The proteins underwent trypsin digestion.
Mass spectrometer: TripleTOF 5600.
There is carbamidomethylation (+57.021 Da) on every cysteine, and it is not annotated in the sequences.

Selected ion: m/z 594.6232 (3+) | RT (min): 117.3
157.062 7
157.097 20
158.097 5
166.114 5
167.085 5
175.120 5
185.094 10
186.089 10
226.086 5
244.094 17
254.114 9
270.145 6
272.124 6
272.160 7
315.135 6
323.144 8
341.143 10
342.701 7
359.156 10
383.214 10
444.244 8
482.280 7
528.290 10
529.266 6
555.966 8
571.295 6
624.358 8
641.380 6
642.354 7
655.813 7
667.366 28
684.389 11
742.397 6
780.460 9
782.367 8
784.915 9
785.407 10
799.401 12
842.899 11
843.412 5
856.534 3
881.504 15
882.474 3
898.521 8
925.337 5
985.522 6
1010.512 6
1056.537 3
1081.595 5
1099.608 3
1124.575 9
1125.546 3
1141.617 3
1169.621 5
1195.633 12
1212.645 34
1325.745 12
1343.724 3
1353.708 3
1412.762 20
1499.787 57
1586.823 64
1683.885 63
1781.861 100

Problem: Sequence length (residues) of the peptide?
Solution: The peptide has 16 residues.

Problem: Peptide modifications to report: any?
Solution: The answer is yes: phosphorylation on S14.

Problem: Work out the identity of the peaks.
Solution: 175.120 is y(1)+ +R | 166.114 is y(2)++ +R | 782.367 is y(6)+ | 1125.546 is y(9)+ +ETI | 655.813 is y(11)++ +AN | 799.401 is y(14)++ +SSI | 842.899 is y(15)++ +S | 185.094 is b(2)+ +PS | 272.124 is b(3)+ +S | 359.156 is b(4)+ +S | 684.389 is y(6)-H3PO4+ | 342.701 is y(6)-H3PO4++ | 898.521 is y(8)-H3PO4+ | 1141.617 is y(10)-H3PO4+ | 1212.645 is y(11)-H3PO4+ | 1325.745 is y(12)-H3PO4+ | 1412.762 is y(13)-H3PO4+ | 1499.787 is y(14)-H3PO4+ | 1586.823 is y(15)-H3PO4+ | 167.085 is b(2)-H2O+ | 254.114 is b(3)-H2O+ | 341.143 is b(4)-H2O+ | 157.097 is a(2)+ | 1781.861 is precursor+ | 186.089 is int. AN | 244.094 is int. NE | 272.160 is int. SIA

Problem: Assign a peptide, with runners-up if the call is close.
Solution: PSSSIANETIGQVS[Phospho]RR
Est. probability: 0.99

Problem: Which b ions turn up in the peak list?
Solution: b2, b3 and b4.

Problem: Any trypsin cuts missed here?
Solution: 1 skipped, after R15.

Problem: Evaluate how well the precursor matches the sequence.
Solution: Calc. m/z 594.6229, error +0.5 ppm.

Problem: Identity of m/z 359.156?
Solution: The ion b(4)+ gives the peak at m/z 359.156; it corresponds to the first 4 residues (PSSS), charge 1+.